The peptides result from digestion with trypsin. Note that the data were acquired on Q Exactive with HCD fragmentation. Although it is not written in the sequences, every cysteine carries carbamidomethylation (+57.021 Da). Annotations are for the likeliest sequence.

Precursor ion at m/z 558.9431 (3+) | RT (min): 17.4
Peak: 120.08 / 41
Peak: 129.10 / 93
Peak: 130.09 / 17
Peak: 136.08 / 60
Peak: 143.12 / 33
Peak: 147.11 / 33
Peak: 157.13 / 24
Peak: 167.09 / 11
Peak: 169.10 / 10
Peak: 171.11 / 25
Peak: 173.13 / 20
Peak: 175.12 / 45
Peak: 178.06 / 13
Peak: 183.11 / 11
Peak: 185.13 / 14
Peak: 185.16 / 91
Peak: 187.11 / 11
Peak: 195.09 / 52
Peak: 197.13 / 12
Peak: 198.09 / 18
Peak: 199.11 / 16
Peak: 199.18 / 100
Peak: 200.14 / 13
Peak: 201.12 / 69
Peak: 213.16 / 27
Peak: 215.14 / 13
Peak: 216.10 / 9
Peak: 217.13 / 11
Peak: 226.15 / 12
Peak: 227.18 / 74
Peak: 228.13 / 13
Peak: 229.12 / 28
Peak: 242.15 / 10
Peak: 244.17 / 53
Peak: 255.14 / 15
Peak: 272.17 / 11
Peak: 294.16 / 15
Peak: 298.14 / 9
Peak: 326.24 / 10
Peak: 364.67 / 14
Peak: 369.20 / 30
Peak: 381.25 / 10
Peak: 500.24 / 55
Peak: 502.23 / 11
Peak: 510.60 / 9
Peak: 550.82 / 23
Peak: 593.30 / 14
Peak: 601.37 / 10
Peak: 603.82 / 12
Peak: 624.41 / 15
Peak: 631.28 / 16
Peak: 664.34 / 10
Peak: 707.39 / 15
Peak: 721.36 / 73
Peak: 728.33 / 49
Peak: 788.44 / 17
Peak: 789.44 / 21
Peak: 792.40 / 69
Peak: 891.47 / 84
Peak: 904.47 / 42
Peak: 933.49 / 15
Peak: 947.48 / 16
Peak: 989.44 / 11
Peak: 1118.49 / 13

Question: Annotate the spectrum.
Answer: imm. F (120.08) | y1 (175.12) | a2 (201.12) | b2 (229.12) | b3-18 (298.14) | y6^2 (364.67) | y3 (369.20) | y4 (500.24) | y5 (631.28) | y6 (728.33) | b8 (947.48) | y8 (989.44) | y9 (1118.49)

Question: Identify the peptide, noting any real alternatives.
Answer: {"VESLKEFNPMMGHR": "99%"}

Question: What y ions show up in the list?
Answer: y1, y3, y4, y5, y6, y8 and y9.

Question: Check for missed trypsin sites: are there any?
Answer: 1 in total, after K5.

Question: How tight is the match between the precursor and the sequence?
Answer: Compared with the calculated m/z (558.9412), the error amounts to +3.4 ppm.